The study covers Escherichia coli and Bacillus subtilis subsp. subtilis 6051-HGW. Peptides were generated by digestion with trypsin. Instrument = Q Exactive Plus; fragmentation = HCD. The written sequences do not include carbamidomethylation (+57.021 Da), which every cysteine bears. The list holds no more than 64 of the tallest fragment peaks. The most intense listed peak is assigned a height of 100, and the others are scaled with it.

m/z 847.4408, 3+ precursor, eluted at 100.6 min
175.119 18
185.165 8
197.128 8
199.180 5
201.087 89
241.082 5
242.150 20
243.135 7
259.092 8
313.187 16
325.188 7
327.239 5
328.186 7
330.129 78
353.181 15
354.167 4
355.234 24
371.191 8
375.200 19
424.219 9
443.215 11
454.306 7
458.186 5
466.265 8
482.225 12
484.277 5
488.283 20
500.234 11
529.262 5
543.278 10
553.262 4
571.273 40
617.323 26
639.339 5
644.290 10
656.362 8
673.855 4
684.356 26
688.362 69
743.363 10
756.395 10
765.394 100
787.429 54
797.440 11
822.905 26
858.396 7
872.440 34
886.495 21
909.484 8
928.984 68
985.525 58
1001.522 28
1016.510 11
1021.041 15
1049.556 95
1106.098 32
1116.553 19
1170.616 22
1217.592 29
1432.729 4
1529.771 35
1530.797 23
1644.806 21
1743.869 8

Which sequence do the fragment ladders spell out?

Taking the precursor at m/z 847.4408 with its charge of 3+, we get a neutral mass of 2539.301 Da.

The y series is read from the C-terminus and starts from water plus a proton (19.018):
y1 175.119: +156.101 = R
y3 375.200: +200.081 = perhaps A + E (order unknown)
y4 488.283: +113.083 = L/I
y5 617.323: +129.040 = E
y6 688.362: +71.039 = A
y7 787.429: +99.067 = V
y8 886.495: +99.066 = V
y9 1001.522: +115.027 = D
y10 1116.553: +115.031 = D
y11 1217.592: +101.039 = T
y13 1432.729: +215.137 = perhaps K + S (order unknown)
y14 1529.771: +97.042 = P
y15 1644.806: +115.035 = D
y16 1743.869: +99.063 = V
Last y ion to whole peptide (MH+): 796.44 = a gap that this step does not resolve

Beginning at a proton (1.007), read the b ions from the N-terminus:
b2 201.087: +200.080 = perhaps A + E (order unknown)
b3 330.129: +129.042 = E
b4 443.215: +113.086 = L/I
b5 500.234: +57.019 = G
b6 571.273: +71.039 = A
b7 684.356: +113.083 = L/I
b8 797.440: +113.084 = L/I

What the steps support is [200.080 Da]ELGALLVDP[215.137 Da]TDDVVAEL[200.081 Da]R; they leave the rest open. L = Leu or Ile.

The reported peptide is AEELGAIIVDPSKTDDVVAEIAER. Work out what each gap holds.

200.080: AE, 200.080 by calculation
215.137: SK, 215.127 by calculation
200.081: AE, 200.080 by calculation
Calculated mass 2539.302 Da; observed 2539.301 Da.

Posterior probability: 99%
Identified fragments: y1 175.12, b2 201.09, internal-EE-H2O 241.08, internal-LGA 242.15, internal-EL 243.14, internal-EE 259.09, internal-PSK 313.19, internal-IVD 328.19, b3 330.13, internal-LGAI 355.23, internal-ELGA 371.19, y3 375.20, b4 443.22, b5-H2O 482.23, y4 488.28, b5 500.23, internal-PSKTD 529.26, a6 543.28, b6-H2O 553.26, b6 571.27, y5 617.32, internal-PSKTDD 644.29, a7 656.36, b7 684.36, y6 688.36, y14-H2O²⁺ 756.40, y14²⁺ 765.39, y7 787.43, b8 797.44, y15²⁺ 822.91, y16²⁺ 872.44, y8 886.50, y17²⁺ 928.98, y18²⁺ 985.53, y9 1001.52, y19²⁺ 1021.04, y20²⁺ 1049.56, y21²⁺ 1106.10, y10 1116.55, y22²⁺ 1170.62, y11 1217.59, y13 1432.73, y14 1529.77, y15 1644.81, y16 1743.87